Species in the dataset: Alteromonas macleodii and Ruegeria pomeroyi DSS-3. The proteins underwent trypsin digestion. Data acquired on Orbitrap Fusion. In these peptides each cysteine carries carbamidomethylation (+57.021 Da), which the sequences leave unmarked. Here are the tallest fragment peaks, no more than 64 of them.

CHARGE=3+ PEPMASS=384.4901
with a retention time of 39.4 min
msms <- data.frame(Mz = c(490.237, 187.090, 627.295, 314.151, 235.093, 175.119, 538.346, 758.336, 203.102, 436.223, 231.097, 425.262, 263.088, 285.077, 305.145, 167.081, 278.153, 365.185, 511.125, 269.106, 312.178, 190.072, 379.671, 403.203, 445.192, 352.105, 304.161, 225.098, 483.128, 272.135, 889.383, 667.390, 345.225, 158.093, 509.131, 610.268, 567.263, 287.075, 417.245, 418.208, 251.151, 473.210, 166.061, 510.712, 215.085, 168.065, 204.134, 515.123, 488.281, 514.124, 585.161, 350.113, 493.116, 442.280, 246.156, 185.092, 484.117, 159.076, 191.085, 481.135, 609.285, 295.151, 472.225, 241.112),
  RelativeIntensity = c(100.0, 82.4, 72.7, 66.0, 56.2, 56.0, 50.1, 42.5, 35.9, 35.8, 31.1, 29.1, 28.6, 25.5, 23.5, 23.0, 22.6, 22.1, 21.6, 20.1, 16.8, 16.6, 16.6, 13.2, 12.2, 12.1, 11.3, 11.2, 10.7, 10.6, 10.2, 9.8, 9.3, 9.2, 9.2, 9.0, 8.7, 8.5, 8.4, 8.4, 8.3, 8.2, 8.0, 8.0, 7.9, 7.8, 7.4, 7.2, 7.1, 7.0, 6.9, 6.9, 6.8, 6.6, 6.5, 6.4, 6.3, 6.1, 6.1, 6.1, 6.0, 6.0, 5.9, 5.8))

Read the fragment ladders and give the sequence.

The precursor ion (m/z 384.4901, charge 3+) has a neutral mass of 1150.448 Da.

y series, read from the C-terminus, beginning at water plus a proton (19.018):
y1 175.119: +156.101 = R
y3 403.203: +228.084 = a gap that fits M + P, or N + N (order open)
y4 490.237: +87.034 = S
y5 627.295: +137.058 = H
y6 758.336: +131.041 = M
y7 889.383: +131.047 = M
How far from the last y ion to MH+? 262.07 = a gap that fits D + M(+15.99), or M + M (order open)

Together the steps give [gap 262.07]MMHS[gap 228.084]R, with each open stretch written as its mass.

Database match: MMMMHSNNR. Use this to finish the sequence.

262.07: MM, 262.081 by calculation
228.084: NN, 228.086 by calculation
Whole peptide: calculated 1150.450 Da, measured 1150.448.

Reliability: 99%
Peaks accounted for:
490.237,y4
627.295,y5
314.151,y5²⁺
235.093,a2
175.119,y1
758.336,y6
263.088,b2
305.145,y5-H2O²⁺
269.106,int. MH
379.671,y6²⁺
403.203,y3
445.192,y7²⁺
225.098,int. HS
272.135,y2-NH3
889.383,y7
158.093,y1-NH3
610.268,y5-NH3
473.210,y4-NH3
510.712,y8²⁺
609.285,y5-H2O
472.225,y4-H2O
241.112,int. MH-CO